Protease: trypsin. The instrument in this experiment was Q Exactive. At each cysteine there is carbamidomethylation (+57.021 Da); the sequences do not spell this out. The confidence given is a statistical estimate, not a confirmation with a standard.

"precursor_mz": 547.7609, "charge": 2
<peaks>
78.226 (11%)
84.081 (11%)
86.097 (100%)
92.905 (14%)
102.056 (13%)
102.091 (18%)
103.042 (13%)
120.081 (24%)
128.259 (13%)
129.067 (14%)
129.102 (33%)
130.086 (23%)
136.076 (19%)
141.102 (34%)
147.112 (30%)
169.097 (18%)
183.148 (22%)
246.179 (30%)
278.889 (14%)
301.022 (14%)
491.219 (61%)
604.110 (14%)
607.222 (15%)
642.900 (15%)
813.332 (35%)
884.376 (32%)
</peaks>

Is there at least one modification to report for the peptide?
No, none.

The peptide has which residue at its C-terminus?
The residue is lysine (K).

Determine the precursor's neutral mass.
It comes to 1093.507 Da, via (m/z − 1.00728) × 2.

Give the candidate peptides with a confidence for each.
LPADCYEVK
Probability: 0.99

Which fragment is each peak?
immonium K-NH3 = 84.081, immonium L/I = 86.097, immonium E = 102.056, y1-H2O = 129.102, y1-NH3 = 130.086, immonium Y = 136.076, internal PA-CO = 141.102, y1 = 147.112, internal PA = 169.097, a2 = 183.148, y2 = 246.179, y8++ = 491.219, y6 = 813.332, y7 = 884.376

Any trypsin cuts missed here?
No missed sites.

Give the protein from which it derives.
Adenine phosphoribosyltransferase (apt, A0A0K2G9E4), residues 86 to 94.

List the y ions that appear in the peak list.
y1, y2, y6, y7 and y8.

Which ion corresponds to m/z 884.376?
Ion y7 is the peak at m/z 884.376: the last 7 residues (ADCYEVK), charge 1+.